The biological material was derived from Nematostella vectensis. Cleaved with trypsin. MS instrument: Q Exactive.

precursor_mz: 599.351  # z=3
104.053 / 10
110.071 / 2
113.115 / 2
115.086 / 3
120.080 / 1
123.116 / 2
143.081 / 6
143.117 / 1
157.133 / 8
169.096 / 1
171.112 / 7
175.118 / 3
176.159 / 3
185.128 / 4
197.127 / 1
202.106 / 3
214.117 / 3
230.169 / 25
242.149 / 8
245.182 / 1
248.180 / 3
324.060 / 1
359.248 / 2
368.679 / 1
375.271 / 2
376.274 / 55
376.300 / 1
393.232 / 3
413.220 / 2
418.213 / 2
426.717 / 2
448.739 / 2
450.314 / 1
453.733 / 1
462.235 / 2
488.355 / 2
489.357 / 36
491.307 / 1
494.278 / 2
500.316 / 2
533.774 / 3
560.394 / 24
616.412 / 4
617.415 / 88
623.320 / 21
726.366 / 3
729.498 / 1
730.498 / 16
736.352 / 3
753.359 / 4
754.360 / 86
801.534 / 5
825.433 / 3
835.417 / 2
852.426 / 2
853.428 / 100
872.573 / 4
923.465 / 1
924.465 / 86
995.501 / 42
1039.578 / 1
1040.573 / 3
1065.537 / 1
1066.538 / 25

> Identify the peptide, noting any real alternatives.
[TMT6plex]-YTEMVAAAIGALK[TMT6plex] [very strong, 99%]

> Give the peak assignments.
{"376.274": "y1", "489.357": "y2", "245.182": "y2 2+", "560.394": "y3", "617.415": "y4", "730.498": "y5", "801.534": "y6", "872.573": "y7", "393.232": "b1", "494.278": "b2", "623.320": "b3", "754.360": "b4", "853.428": "b5", "924.465": "b6", "995.501": "b7", "1066.538": "b8", "359.248": "y1-NH3", "736.352": "b4-H2O", "835.417": "b5-H2O", "726.366": "a4", "825.433": "a5", "115.086": "internal AA-CO", "143.081": "internal AA", "143.117": "internal VA-CO", "157.133": "internal AI-CO", "171.112": "internal VA", "185.128": "internal AI", "214.117": "internal AAA", "242.149": "internal VAA", "104.053": "immonium M", "230.169": "whole tag"}

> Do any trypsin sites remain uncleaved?
None were missed.

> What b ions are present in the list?
b1, b2, b3, b4, b5, b6, b7 and b8.